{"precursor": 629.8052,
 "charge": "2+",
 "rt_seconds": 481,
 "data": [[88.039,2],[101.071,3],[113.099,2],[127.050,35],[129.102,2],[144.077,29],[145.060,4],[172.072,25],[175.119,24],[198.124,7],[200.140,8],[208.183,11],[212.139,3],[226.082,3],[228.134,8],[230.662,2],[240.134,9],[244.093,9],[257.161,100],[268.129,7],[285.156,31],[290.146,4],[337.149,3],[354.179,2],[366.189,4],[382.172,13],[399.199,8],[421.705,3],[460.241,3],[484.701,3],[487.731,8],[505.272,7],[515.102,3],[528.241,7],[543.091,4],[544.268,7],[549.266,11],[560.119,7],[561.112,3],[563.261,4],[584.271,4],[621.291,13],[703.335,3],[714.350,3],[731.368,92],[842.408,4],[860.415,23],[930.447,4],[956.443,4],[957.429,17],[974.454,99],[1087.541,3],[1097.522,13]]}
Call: [Carbamidomethyl]-NLNEPESKDR, 75%
Measured neutral mass: 1257.596 Da
Matched peaks: 88.039: D immonium, 144.077: a1, 172.072: b1, 175.119: y1, 200.140: internal LN-CO, 226.082: internal NE-H2O, 228.134: internal LN, 244.093: internal NE, 257.161: a2, 268.129: b2-NH3, 285.156: b2, 290.146: y2, 366.189: y6^2+, 382.172: b3-NH3, 399.199: b3, 421.705: y7-H2O^2+, 487.731: y8^2+, 505.272: y4, 528.241: b4, 544.268: y9^2+, 621.291: parent-NH3^2+, 731.368: y6, 842.408: y7-H2O, 860.415: y7, 956.443: y8-H2O, 957.429: y8-NH3, 974.454: y8, 1087.541: y9

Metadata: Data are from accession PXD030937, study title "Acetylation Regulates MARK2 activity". Material from Homo sapiens was analysed. MARK2-KR immunoprecipitated from transfected 293A cells, SDS-PAGE, band excised, reduced, alkylated, in-gel trypsin digested, C18 desalted; Easy nLC 1200, PepMap C18 25 cm, 60 min gradient, Q Exactive HF DDA top15 HCD; Proteome Discoverer search with phospho and acetyl variable modifications. Sample conditions: strain: 293A; material: immunopurified MARK2 gel band from transfected cells; genotype: MARK2-K82R (kinase inactive) overexpression. The sample was digested using trypsin. The peptide ions were fragmented by HCD; the mass spectrometer was Q Exactive HF.